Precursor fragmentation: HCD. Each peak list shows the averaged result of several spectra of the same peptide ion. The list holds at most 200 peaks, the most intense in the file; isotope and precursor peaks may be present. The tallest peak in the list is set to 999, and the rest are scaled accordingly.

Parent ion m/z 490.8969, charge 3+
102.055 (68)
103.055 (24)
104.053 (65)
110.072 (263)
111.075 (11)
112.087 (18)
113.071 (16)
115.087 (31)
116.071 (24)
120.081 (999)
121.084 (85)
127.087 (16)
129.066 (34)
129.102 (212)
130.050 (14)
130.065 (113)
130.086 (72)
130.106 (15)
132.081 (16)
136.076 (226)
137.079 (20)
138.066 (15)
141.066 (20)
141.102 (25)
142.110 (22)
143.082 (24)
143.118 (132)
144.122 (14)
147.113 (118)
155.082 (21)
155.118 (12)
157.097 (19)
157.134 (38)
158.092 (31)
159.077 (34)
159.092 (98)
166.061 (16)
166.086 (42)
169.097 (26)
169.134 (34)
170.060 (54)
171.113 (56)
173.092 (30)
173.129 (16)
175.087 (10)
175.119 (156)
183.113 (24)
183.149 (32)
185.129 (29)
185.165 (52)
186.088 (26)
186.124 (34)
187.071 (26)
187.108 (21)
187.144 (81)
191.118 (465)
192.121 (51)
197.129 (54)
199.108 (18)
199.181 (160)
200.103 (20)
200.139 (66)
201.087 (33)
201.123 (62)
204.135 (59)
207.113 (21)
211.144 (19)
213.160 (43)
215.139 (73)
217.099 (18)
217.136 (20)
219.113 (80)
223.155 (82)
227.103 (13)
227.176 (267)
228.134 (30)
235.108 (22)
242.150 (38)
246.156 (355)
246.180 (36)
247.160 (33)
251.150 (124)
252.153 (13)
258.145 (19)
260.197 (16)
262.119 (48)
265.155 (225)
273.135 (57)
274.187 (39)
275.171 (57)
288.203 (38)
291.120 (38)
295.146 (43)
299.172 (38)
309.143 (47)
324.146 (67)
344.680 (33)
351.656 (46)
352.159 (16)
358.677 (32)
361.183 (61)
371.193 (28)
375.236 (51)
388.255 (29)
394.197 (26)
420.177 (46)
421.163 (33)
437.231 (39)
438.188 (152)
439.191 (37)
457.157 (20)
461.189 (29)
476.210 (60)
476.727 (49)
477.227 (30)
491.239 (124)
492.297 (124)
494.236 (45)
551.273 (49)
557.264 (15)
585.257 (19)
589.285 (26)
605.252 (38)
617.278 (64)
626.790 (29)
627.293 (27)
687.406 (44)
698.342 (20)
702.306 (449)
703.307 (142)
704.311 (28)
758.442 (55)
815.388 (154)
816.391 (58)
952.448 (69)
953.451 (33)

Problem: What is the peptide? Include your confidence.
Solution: AFNWHLPEDDAR
Confidence: 0.99

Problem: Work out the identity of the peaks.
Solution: 102.055 is immonium E, 110.072 is immonium H, 111.075 is immonium H 13C, 112.087 is immonium R-NH3, 120.081 is immonium F, 121.084 is immonium F 13C, 158.092 is y1-NH3, 159.077 is DA-CO internal, 159.092 is immonium W, 175.119 is y1, 183.149 is LP-CO internal, 187.071 is DA internal, 191.118 is a2, 192.121 is a2 13C, 199.108 is PE-CO internal, 211.144 is LP internal, 219.113 is b2, 223.155 is HL-CO internal, 227.103 is PE internal, 246.156 is y2, 247.160 is y2 13C, 251.150 is HL internal, 252.153 is HL internal 13C, 262.119 is FN internal, 324.146 is WH internal, 351.656 is y6^2, 352.159 is y6^2 13C, 361.183 is y3, 437.231 is WHL internal, 438.188 is NWH internal, 439.191 is NWH internal 13C, 457.157 is PEDD internal, 476.210 is y4, 476.727 is y8^2, 477.227 is y8^2 13C, 551.273 is NWHL internal, 585.257 is FNWH internal, 605.252 is y5, 626.790 is y10^2, 627.293 is y10^2 13C, 702.306 is y6, 703.307 is y6 13C, 704.311 is y6 13C2, 815.388 is y7, 816.391 is y7 13C, 952.448 is y8, 953.451 is y8 13C

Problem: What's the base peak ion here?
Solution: You are looking at immonium F at m/z 120.081, which corresponds to the immonium ion of phenylalanine.

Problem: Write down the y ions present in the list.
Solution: y1, y2, y3, y4, y5, y6, y7, y8 and y10.

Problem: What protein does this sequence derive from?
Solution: UPF0053 inner membrane protein YfjD (yfjD, P37908), residues 363 to 374.

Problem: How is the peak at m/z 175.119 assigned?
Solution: The peak at m/z 175.119 is assigned to y1, which represents the last residue (R), charge 1+.